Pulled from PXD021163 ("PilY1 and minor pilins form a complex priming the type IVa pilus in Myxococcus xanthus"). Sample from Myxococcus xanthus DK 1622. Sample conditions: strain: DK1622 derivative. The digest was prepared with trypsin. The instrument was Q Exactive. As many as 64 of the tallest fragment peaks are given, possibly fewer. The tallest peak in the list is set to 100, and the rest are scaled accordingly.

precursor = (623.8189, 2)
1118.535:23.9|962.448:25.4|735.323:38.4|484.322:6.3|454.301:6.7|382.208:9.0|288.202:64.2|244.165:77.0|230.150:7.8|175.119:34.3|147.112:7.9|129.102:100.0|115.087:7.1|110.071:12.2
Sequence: KGVNISQANC[Carbamidomethyl]R
Confidence in the match: 90%
PTMs: carbamidomethylation on C10 | Monoisotopic mass: 1245.6248 Da | Mass error: -1.2 ppm | Matched intensity: 31% | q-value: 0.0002 | Neutral mass: 1245.623 Da | Order not fixed by the main ion series: G2-V3, N4-I5, S6-C10
Explained peaks: 735.323 [y6+], 175.119 [y1+], 962.448 [y8+], 1118.535 [y10+], 382.208 [b4-NH3+]